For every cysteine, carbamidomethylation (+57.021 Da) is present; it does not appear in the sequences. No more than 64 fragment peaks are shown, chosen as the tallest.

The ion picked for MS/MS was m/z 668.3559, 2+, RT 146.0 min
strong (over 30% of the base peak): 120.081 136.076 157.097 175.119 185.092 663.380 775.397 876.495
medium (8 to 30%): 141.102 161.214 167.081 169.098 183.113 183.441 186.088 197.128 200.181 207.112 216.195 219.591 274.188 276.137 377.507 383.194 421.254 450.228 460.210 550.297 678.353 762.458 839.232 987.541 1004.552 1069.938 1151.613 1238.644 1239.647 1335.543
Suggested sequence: PSFQNVLEFVR 99%
Backbone bonds with an ion: 10 of 10 | Organism: Proteus mirabilis | Neutral mass: 1334.697 Da | Order not fixed by the main ion series: none
Interpreted peaks: y1 175.119, y2 274.188, y3 421.254, y4 550.297, y5 663.380, y6 762.458, y7 876.495, y8 1004.552, y9 1151.613, y10 1238.644, b2 185.092, b4 460.210, y8-NH3 987.541, b2-H2O 167.081, a2 157.097, imm. F 120.081, y10 iso1 1239.647

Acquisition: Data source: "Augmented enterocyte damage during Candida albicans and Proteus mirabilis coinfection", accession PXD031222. The study covers Candida albicans and Proteus mirabilis HI4320. Sample conditions: strain: HI4320; medium: KBM cell culture medium; treatment: none (unconditioned medium); time: 5 h. Protein digestion was performed with trypsin. The spectra were recorded on Q Exactive HF.